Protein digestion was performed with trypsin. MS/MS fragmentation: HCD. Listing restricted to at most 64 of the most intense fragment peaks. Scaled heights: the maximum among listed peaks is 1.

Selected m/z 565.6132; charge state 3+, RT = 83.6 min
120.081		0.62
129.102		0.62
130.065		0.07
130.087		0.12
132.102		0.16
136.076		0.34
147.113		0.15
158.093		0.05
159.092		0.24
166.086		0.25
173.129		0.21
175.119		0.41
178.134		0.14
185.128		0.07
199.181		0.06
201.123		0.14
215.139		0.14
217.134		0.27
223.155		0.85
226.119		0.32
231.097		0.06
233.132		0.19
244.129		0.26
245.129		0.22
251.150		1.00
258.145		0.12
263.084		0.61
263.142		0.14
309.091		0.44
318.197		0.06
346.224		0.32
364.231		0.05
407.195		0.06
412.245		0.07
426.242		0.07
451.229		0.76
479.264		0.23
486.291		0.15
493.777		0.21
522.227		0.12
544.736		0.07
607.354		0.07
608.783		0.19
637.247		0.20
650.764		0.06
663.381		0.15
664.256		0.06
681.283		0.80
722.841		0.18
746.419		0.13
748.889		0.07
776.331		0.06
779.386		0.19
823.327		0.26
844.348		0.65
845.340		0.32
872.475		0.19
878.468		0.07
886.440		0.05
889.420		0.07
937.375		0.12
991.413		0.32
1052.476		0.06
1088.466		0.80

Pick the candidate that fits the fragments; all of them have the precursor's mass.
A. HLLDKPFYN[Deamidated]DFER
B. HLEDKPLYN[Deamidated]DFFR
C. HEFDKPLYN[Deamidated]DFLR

The answer is A.

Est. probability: 99%
Identified fragments: 120.081 [imm. F], 136.076 [imm. Y], 158.093 [y1-NH3], 175.119 [y1], 217.134 [internal PF-CO], 223.155 [a2], 226.119 [y3(2+)], 244.129 [internal DK], 245.129 [internal PF], 251.150 [b2], 346.224 [b3-H2O], 364.231 [b3], 426.242 [b7(2+)], 451.229 [y3], 479.264 [b4], 544.736 [y8(2+)], 607.354 [b5], 608.783 [y9(2+)], 664.256 [y5-NH3], 681.283 [y5], 722.841 [y11(2+)], 779.386 [y12(2+)], 844.348 [y6], 991.413 [y7], 1088.466 [y8]